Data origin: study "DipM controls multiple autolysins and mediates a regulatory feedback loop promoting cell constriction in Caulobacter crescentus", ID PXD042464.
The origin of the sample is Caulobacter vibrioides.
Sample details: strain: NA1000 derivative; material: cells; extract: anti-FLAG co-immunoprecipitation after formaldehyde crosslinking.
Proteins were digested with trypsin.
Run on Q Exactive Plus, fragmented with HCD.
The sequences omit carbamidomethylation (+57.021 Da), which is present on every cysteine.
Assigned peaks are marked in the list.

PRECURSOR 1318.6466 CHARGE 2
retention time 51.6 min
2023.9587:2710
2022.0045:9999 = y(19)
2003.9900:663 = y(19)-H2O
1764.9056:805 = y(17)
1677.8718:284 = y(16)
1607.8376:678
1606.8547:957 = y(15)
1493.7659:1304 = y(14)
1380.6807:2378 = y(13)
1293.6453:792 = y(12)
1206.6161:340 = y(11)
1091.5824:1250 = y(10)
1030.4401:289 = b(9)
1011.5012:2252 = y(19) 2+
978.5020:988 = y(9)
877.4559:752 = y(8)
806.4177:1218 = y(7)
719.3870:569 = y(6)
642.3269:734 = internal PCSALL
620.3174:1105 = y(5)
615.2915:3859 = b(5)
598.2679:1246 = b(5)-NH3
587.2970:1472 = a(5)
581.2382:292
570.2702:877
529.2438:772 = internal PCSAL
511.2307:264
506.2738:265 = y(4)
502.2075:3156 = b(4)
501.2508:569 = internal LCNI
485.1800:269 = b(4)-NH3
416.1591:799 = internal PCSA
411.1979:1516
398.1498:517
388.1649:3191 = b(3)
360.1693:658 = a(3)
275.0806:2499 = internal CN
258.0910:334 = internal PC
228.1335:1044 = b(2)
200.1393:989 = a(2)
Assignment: NLCNIPCSALLSSDITASVNCAKK, secure
Calculated monoisotopic mass: 2635.2768 Da
Mass error: +0.7 ppm
Explained intensity: 87%
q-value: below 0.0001
Protein's organism: Gallus gallus
Observed mass: 2635.279 Da
Residues whose order the peaks leave open: N1-L2, P6-C7, C21-K24